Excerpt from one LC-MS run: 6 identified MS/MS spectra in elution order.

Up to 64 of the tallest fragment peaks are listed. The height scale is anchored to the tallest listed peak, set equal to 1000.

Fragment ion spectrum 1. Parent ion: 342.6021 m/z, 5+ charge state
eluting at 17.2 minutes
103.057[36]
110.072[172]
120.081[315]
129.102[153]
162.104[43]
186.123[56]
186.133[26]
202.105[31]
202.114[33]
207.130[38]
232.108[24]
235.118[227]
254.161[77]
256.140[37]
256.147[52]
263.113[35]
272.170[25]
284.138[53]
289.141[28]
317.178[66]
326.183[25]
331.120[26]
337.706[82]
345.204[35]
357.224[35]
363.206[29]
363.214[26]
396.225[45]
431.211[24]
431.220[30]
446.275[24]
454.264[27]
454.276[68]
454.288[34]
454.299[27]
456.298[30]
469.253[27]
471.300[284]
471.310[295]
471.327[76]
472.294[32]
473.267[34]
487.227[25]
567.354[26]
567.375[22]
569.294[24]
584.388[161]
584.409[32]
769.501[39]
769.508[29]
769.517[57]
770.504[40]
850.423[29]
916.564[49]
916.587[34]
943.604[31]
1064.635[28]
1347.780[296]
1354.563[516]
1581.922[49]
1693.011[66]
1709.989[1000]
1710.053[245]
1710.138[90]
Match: KPHPWFFGKIPRAK
Posterior probability: 0.90
Other possibilities: nothing close
Bonds covered: 5 of 13
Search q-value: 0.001
Taxon: Homo sapiens
Assignments:
103.057[36] "?"
110.072[172] "imm(H)"
120.081[315] "imm(F)"
129.102[153] "y1-H2O+"
162.104[43] "?"
186.123[56] "?"
186.133[26] "?"
202.105[31] "?"
202.114[33] "?"
207.130[38] "?"
232.108[24] "?"
235.118[227] "?"
254.161[77] "?"
256.140[37] "?"
256.147[52] "?"
263.113[35] "?"
272.170[25] "?"
284.138[53] "?"
289.141[28] "?"
317.178[66] "?"
326.183[25] "?"
331.120[26] "?"
337.706[82] "?"
345.204[35] "b3-H2O+"
357.224[35] "y3-NH3+"
363.206[29] "?"
363.214[26] "b3+"
396.225[45] "?"
431.211[24] "?"
431.220[30] "?"
446.275[24] "internal FGKI"
454.264[27] "?"
454.276[68] "y4-NH3+"
454.288[34] "?"
454.299[27] "?"
456.298[30] "?"
469.253[27] "?"
471.300[284] "y4+"
471.310[295] "?"
471.327[76] "?"
472.294[32] "?"
473.267[34] "?"
487.227[25] "?"
567.354[26] "y5-NH3+"
567.375[22] "?"
569.294[24] "?"
584.388[161] "y5+"
584.409[32] "?"
769.501[39] "y7+"
769.508[29] "?"
769.517[57] "?"
770.504[40] "?"
850.423[29] "?"
916.564[49] "y8+"
916.587[34] "?"
943.604[31] "?"
1064.635[28] "?"
1347.780[296] "?"
1354.563[516] "?"
1581.922[49] "?"
1693.011[66] "?"
1709.989[1000] "?"
1710.053[245] "?"
1710.138[90] "?"

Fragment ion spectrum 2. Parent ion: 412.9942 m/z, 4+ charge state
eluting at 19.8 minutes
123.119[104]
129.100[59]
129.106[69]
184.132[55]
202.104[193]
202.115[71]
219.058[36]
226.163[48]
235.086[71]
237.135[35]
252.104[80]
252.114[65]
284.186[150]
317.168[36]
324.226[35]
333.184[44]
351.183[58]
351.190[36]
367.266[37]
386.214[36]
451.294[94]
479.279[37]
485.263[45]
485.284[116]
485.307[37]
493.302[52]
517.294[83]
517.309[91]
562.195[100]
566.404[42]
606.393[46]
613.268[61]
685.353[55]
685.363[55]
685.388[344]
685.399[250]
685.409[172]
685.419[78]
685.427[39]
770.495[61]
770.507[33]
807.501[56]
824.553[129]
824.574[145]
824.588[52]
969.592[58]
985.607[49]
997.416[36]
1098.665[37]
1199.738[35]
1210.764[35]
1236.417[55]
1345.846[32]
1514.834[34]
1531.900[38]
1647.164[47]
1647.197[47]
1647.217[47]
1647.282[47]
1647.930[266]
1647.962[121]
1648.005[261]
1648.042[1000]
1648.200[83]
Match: VNHVTLSQPKIVKW
Posterior probability: 0.90
Other possibilities: nothing close
Bonds covered: 7 of 13
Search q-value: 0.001
Taxon: Homo sapiens
Assignments:
123.119[104] "?"
129.100[59] "?"
129.106[69] "?"
184.132[55] "?"
202.104[193] "?"
202.115[71] "?"
219.058[36] "?"
226.163[48] "?"
235.086[71] "?"
237.135[35] "?"
252.104[80] "?"
252.114[65] "?"
284.186[150] "?"
317.168[36] "?"
324.226[35] "?"
333.184[44] "?"
351.183[58] "b3+"
351.190[36] "?"
367.266[37] "?"
386.214[36] "?"
451.294[94] "?"
479.279[37] "y12+++"
485.263[45] "?"
485.284[116] "?"
485.307[37] "?"
493.302[52] "y8++"
517.294[83] "y13+++"
517.309[91] "?"
562.195[100] "?"
566.404[42] "?"
606.393[46] "?"
613.268[61] "?"
685.353[55] "?"
685.363[55] "?"
685.388[344] "?"
685.399[250] "?"
685.409[172] "?"
685.419[78] "?"
685.427[39] "?"
770.495[61] "y6+"
770.507[33] "?"
807.501[56] "?"
824.553[129] "?"
824.574[145] "?"
824.588[52] "?"
969.592[58] "?"
985.607[49] "?"
997.416[36] "?"
1098.665[37] "y9+"
1199.738[35] "y10+"
1210.764[35] "?"
1236.417[55] "?"
1345.846[32] "?"
1514.834[34] "?"
1531.900[38] "y13-H2O+"
1647.164[47] "?"
1647.197[47] "?"
1647.217[47] "?"
1647.282[47] "?"
1647.930[266] "?"
1647.962[121] "?"
1648.005[261] "?"
1648.042[1000] "?"
1648.200[83] "?"

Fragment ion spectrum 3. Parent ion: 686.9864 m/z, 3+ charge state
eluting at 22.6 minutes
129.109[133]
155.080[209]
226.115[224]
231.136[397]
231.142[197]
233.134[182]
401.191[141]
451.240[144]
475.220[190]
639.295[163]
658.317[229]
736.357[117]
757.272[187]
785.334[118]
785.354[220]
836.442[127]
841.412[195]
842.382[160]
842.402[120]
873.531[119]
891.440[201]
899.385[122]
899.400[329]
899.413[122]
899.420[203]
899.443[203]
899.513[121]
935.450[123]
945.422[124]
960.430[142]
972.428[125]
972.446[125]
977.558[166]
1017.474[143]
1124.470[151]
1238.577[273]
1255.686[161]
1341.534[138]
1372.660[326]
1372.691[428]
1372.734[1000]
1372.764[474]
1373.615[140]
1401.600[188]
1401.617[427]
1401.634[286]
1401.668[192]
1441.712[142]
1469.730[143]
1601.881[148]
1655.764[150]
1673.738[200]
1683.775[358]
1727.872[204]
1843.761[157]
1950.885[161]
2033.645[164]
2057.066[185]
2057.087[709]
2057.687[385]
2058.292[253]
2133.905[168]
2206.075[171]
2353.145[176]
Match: YPHGPSPYPQGGYPQGPYP
Posterior probability: 0.90
Other possibilities: nothing close
Bonds covered: 6 of 18
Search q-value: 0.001
Taxon: Homo sapiens
Assignments:
129.109[133] "?"
155.080[209] "?"
226.115[224] "?"
231.136[397] "?"
231.142[197] "?"
233.134[182] "?"
401.191[141] "?"
451.240[144] "?"
475.220[190] "?"
639.295[163] "b6+"
658.317[229] "y6+"
736.357[117] "?"
757.272[187] "?"
785.334[118] "?"
785.354[220] "?"
836.442[127] "?"
841.412[195] "?"
842.382[160] "b16++"
842.402[120] "?"
873.531[119] "?"
891.440[201] "?"
899.385[122] "?"
899.400[329] "b8+"
899.413[122] "?"
899.420[203] "?"
899.443[203] "?"
899.513[121] "?"
935.450[123] "?"
945.422[124] "?"
960.430[142] "?"
972.428[125] "?"
972.446[125] "b18++"
977.558[166] "?"
1017.474[143] "?"
1124.470[151] "?"
1238.577[273] "b12+"
1255.686[161] "?"
1341.534[138] "?"
1372.660[326] "?"
1372.691[428] "?"
1372.734[1000] "?"
1372.764[474] "?"
1373.615[140] "?"
1401.600[188] "?"
1401.617[427] "b13+"
1401.634[286] "?"
1401.668[192] "?"
1441.712[142] "?"
1469.730[143] "?"
1601.881[148] "?"
1655.764[150] "a16+"
1673.738[200] "?"
1683.775[358] "b16+"
1727.872[204] "?"
1843.761[157] "?"
1950.885[161] "?"
2033.645[164] "?"
2057.066[185] "?"
2057.087[709] "?"
2057.687[385] "?"
2058.292[253] "?"
2133.905[168] "?"
2206.075[171] "?"
2353.145[176] "?"

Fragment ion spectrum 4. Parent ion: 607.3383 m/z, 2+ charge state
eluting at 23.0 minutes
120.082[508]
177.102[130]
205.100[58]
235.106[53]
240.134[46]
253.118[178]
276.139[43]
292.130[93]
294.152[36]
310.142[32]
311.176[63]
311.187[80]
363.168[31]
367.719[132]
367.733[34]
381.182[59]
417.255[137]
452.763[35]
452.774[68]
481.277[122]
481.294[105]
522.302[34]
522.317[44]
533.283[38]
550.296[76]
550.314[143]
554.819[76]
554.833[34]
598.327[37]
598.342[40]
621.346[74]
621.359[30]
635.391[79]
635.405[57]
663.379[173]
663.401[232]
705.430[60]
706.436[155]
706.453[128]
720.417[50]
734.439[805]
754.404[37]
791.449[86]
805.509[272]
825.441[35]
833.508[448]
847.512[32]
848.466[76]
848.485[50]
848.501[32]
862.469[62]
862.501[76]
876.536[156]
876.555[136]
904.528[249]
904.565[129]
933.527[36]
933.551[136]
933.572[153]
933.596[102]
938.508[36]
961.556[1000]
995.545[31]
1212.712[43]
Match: GPRPAAIAVAGFS
Posterior probability: 0.99
Other possibilities: nothing close
Bonds covered: 8 of 12
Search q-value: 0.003
Taxon: Homo sapiens
Assignments:
120.082[508] "imm(F)"
177.102[130] "internal GF-CO"
205.100[58] "internal GF"
235.106[53] "y2-H2O+"
240.134[46] "internal PAA"
253.118[178] "y2+"
276.139[43] "?"
292.130[93] "y3-H2O+"
294.152[36] "b3-NH3+"
310.142[32] "y3+"
311.176[63] "?"
311.187[80] "b3+"
363.168[31] "y4-H2O+"
367.719[132] "b8++"
367.733[34] "?"
381.182[59] "y4+"
417.255[137] "b9++"
452.763[35] "?"
452.774[68] "b10++"
481.277[122] "b11++"
481.294[105] "?"
522.302[34] "?"
522.317[44] "a6+"
533.283[38] "b6-NH3+"
550.296[76] "?"
550.314[143] "b6+"
554.819[76] "b12++"
554.833[34] "?"
598.327[37] "precursor-H2O++"
598.342[40] "?"
621.346[74] "?"
621.359[30] "?"
635.391[79] "?"
635.405[57] "a7+"
663.379[173] "?"
663.401[232] "b7+"
705.430[60] "?"
706.436[155] "a8+"
706.453[128] "?"
720.417[50] "?"
734.439[805] "b8+"
754.404[37] "?"
791.449[86] "?"
805.509[272] "a9+"
825.441[35] "?"
833.508[448] "b9+"
847.512[32] "?"
848.466[76] "?"
848.485[50] "?"
848.501[32] "?"
862.469[62] "?"
862.501[76] "?"
876.536[156] "?"
876.555[136] "?"
904.528[249] "b10+"
904.565[129] "?"
933.527[36] "?"
933.551[136] "?"
933.572[153] "a11+"
933.596[102] "?"
938.508[36] "?"
961.556[1000] "b11+"
995.545[31] "?"
1212.712[43] "?"

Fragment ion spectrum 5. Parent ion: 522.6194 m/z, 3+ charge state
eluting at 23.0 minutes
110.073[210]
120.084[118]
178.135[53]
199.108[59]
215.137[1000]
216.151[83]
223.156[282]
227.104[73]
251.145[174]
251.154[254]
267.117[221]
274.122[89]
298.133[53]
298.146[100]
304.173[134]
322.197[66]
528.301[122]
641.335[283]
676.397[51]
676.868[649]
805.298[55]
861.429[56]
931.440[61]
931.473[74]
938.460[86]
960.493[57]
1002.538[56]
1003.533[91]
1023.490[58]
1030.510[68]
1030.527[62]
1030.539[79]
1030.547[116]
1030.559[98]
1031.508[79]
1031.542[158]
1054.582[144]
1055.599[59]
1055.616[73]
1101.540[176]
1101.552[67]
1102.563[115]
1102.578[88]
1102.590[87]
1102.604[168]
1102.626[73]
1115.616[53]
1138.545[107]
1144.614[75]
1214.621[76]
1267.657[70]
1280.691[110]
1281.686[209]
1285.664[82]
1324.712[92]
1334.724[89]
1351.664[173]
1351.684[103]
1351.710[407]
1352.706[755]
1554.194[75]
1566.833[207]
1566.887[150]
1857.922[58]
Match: HLAVSFGRSVPEAPV
Posterior probability: 0.90
Other possibilities: nothing close
Bonds covered: 4 of 14
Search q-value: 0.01
Taxon: Homo sapiens
Assignments:
110.073[210] "imm(H)"
120.084[118] "?"
178.135[53] "?"
199.108[59] "?"
215.137[1000] "y2+"
216.151[83] "?"
223.156[282] "a2+"
227.104[73] "?"
251.145[174] "?"
251.154[254] "b2+"
267.117[221] "?"
274.122[89] "?"
298.133[53] "?"
298.146[100] "?"
304.173[134] "b3-H2O+"
322.197[66] "?"
528.301[122] "?"
641.335[283] "?"
676.397[51] "?"
676.868[649] "?"
805.298[55] "?"
861.429[56] "?"
931.440[61] "?"
931.473[74] "?"
938.460[86] "?"
960.493[57] "?"
1002.538[56] "?"
1003.533[91] "?"
1023.490[58] "?"
1030.510[68] "?"
1030.527[62] "?"
1030.539[79] "?"
1030.547[116] "?"
1030.559[98] "?"
1031.508[79] "?"
1031.542[158] "?"
1054.582[144] "b10+"
1055.599[59] "?"
1055.616[73] "?"
1101.540[176] "?"
1101.552[67] "?"
1102.563[115] "?"
1102.578[88] "?"
1102.590[87] "?"
1102.604[168] "?"
1102.626[73] "?"
1115.616[53] "?"
1138.545[107] "?"
1144.614[75] "?"
1214.621[76] "?"
1267.657[70] "?"
1280.691[110] "b12+"
1281.686[209] "?"
1285.664[82] "?"
1324.712[92] "?"
1334.724[89] "?"
1351.664[173] "?"
1351.684[103] "?"
1351.710[407] "b13+"
1352.706[755] "?"
1554.194[75] "?"
1566.833[207] "?"
1566.887[150] "?"
1857.922[58] "?"

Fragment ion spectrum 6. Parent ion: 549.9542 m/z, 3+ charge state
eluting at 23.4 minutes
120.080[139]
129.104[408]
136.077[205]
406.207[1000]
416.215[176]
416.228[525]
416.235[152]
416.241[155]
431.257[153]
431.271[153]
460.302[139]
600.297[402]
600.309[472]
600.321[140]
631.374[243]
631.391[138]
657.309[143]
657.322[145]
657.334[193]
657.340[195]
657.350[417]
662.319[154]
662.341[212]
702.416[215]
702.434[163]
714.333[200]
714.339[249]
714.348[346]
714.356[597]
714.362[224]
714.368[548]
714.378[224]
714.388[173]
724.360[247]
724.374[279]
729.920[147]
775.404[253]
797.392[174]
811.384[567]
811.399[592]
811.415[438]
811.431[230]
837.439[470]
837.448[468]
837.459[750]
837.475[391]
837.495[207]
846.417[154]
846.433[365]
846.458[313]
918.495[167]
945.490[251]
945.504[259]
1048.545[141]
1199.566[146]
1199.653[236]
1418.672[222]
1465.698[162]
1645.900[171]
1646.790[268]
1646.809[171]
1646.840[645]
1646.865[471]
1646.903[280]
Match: VDYKAFIPGGPSPGSR
Posterior probability: 0.90
Other possibilities: nothing close
Bonds covered: 6 of 15
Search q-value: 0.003
Taxon: Homo sapiens
Assignments:
120.080[139] "imm(F)"
129.104[408] "?"
136.077[205] "imm(Y)"
406.207[1000] "y9++"
416.215[176] "?"
416.228[525] "y4+"
416.235[152] "?"
416.241[155] "?"
431.257[153] "?"
431.271[153] "?"
460.302[139] "?"
600.297[402] "?"
600.309[472] "y6+"
600.321[140] "?"
631.374[243] "?"
631.391[138] "?"
657.309[143] "?"
657.322[145] "?"
657.334[193] "y7+"
657.340[195] "?"
657.350[417] "?"
662.319[154] "?"
662.341[212] "?"
702.416[215] "?"
702.434[163] "?"
714.333[200] "?"
714.339[249] "?"
714.348[346] "?"
714.356[597] "y8+"
714.362[224] "?"
714.368[548] "?"
714.378[224] "?"
714.388[173] "?"
724.360[247] "b6+"
724.374[279] "?"
729.920[147] "?"
775.404[253] "?"
797.392[174] "?"
811.384[567] "?"
811.399[592] "y9+"
811.415[438] "?"
811.431[230] "?"
837.439[470] "?"
837.448[468] "b7+"
837.459[750] "?"
837.475[391] "?"
837.495[207] "?"
846.417[154] "?"
846.433[365] "?"
846.458[313] "?"
918.495[167] "?"
945.490[251] "?"
945.504[259] "?"
1048.545[141] "b10+"
1199.566[146] "?"
1199.653[236] "?"
1418.672[222] "?"
1465.698[162] "?"
1645.900[171] "?"
1646.790[268] "?"
1646.809[171] "?"
1646.840[645] "?"
1646.865[471] "?"
1646.903[280] "?"

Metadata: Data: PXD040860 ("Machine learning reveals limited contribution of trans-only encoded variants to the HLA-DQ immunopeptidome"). Biological source: Homo sapiens. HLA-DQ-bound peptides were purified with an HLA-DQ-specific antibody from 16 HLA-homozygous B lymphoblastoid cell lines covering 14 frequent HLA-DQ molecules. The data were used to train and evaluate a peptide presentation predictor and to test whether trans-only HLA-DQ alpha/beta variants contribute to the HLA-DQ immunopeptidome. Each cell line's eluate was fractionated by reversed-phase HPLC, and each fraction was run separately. The spectra come from peptides that were not subjected to protease digestion. Which instrument? TripleTOF 5600.